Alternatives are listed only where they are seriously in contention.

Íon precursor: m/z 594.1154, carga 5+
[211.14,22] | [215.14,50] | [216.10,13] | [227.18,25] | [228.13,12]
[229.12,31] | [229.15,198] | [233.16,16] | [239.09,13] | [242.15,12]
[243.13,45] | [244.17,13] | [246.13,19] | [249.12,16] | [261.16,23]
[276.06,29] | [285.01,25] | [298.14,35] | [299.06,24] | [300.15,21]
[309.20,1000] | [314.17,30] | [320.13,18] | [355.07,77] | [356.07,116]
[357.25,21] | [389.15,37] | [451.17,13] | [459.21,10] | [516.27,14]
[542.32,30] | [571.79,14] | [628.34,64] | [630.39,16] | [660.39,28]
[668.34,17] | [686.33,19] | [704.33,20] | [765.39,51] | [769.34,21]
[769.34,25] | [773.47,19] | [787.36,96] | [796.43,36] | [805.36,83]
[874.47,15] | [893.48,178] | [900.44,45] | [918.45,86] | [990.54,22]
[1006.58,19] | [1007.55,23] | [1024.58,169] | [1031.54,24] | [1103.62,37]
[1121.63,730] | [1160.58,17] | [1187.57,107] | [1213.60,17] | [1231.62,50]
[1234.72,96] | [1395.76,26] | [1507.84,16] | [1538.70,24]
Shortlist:
1. KDGSASGTTLLEALDC(cam)ILPPTRPTDKPL (confidence 0.90)
Formula: C128H216N34O44S
Precursor error: -0.8 ppm
Matched intensity: 50%
Bonds covered: 13 of 27
Protein match: Elongation factor 1-alpha 1 (Eef1a1, P10126)
Protein's organism: Mus musculus
Specificity: one end was not made by the enzyme
Fragment ions:
[211.14,22] = y2-H2O | [215.14,50] = internal TL | [216.10,13] = internal GSA | [227.18,25] = internal LL | [228.13,12] = ?
[229.12,31] = internal LD | [229.15,198] = y2 | [233.16,16] = ? | [239.09,13] = ? | [242.15,12] = ?
[243.13,45] = internal LE | [244.17,13] = ? | [246.13,19] = ? | [249.12,16] = ? | [261.16,23] = ?
[276.06,29] = internal DC(cam) | [285.01,25] = ? | [298.14,35] = ? | [299.06,24] = ? | [300.15,21] = internal ALD
[309.20,1000] = ? | [314.17,30] = internal LEA | [320.13,18] = ? | [355.07,77] = ? | [356.07,116] = ?
[357.25,21] = y3 | [389.15,37] = internal LDC(cam) | [451.17,13] = ? | [459.21,10] = b5 | [516.27,14] = b11²⁺
[542.32,30] = ? | [571.79,14] = b12-H2O²⁺ | [628.34,64] = ? | [630.39,16] = ? | [660.39,28] = ?
[668.34,17] = internal PTRPTD | [686.33,19] = ? | [704.33,20] = b8 | [765.39,51] = ? | [769.34,21] = ?
[769.34,25] = ? | [773.47,19] = ? | [787.36,96] = b9-H2O | [796.43,36] = ? | [805.36,83] = b9
[874.47,15] = ? | [893.48,178] = ? | [900.44,45] = b10-H2O | [918.45,86] = b10 | [990.54,22] = ?
[1006.58,19] = y9-H2O | [1007.55,23] = y9-NH3 | [1024.58,169] = y9 | [1031.54,24] = b11 | [1103.62,37] = y10-H2O
[1121.63,730] = y10 | [1160.58,17] = b12 | [1187.57,107] = ? | [1213.60,17] = b13-H2O | [1231.62,50] = b13
[1234.72,96] = y11 | [1395.76,26] = ? | [1507.84,16] = y13 | [1538.70,24] = ?

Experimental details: The biological source of the sample is Mus musculus. The sample: strain: NOD; material: pancreatic islets. Protease used: trypsin. Source instrument: timsTOF. Fragment peaks have been charge-reduced to 1+ wherever their charge could be determined.